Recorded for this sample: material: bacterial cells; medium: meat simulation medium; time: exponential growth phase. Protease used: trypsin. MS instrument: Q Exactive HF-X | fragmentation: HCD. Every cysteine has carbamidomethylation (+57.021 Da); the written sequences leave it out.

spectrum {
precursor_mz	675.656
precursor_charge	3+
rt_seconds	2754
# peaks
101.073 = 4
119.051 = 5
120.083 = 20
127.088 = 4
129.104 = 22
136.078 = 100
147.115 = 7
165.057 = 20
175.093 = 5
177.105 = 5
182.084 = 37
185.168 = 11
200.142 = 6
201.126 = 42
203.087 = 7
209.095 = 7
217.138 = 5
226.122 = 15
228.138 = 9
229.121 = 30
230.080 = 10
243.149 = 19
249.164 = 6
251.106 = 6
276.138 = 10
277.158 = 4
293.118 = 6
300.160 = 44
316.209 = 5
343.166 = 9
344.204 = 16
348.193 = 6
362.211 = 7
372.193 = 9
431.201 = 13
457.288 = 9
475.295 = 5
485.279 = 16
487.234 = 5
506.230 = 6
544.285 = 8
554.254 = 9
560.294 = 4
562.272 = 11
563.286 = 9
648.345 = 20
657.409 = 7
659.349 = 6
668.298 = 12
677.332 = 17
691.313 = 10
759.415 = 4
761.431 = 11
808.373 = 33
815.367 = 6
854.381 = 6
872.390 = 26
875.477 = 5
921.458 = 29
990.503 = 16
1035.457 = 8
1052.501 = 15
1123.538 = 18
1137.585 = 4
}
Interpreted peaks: 120.08 imm F | 136.08 imm Y | 182.08 y(1) | 200.14 internal-LN-28 | 226.12 b(2)-17 | 228.14 internal-LN | 230.08 internal-ND | 243.15 b(2) | 249.16 internal-LY-28 | 277.16 internal-LY | 293.12 y(2)-18 | 343.17 internal-LND | 372.19 b(3) | 485.28 b(4) | 506.23 internal-YLND | 554.25 y(4) | 648.35 b(5) | 668.30 y(5) | 761.43 b(6) | 815.37 y(6) | 854.38 y(7)-18 | 872.39 y(7) | 875.48 b(7) | 990.50 b(8) | 1035.46 y(8)
Putative peptide: NKELYLNDYGFNKDEY
Est. probability: 0.99
Other candidates: none
PTMs: none
Calculated monoisotopic mass: 2023.9163 Da
Backbone bonds with an ion: 12 of 15
Organism: Brochothrix thermosphacta
Order not shown by the fragments: N1-K2, K13-E15